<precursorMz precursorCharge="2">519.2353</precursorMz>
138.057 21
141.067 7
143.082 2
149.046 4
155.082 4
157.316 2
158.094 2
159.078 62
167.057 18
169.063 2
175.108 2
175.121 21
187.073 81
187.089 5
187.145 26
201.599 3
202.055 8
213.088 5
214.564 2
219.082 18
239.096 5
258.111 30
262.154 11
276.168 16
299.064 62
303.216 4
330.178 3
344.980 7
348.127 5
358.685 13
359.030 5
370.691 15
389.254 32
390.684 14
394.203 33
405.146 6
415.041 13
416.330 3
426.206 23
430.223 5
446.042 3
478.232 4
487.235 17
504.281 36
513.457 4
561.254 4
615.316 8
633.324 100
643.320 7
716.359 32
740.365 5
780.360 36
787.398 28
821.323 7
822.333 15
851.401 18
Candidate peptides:
  DAAM[+15.9949]EDLTR [firm, 99%]
Modifications: oxidation on M4
Molecular formula: C40H68N12O18S
Mass error: +6.3 ppm
Matched intensity: 69%
Protein's organism: Homo sapiens
Precursor neutral mass: 1036.456 Da
Interpreted peaks: 143.082: AA internal; 158.094: y1-NH3; 159.078: a2; 169.063: b2-H2O; 175.121: y1; 187.073: b2; 219.082: AM[+15.9949] internal; 258.111: b3; 276.168: y2; 348.127: AM[+15.9949]E internal; 358.685: y6-CH4SO(2+); 389.254: y3; 390.684: y6(2+); 394.203: y7-CH4SO(2+); 405.146: b4; 426.206: y7(2+); 487.235: prec-CH4SO(2+); 504.281: y4; 615.316: y5-H2O; 633.324: y5; 716.359: y6-CH4SO; 780.360: y6; 787.398: y7-CH4SO; 851.401: y7

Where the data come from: Source organism: Homo sapiens. Method used for fragmentation: HCD.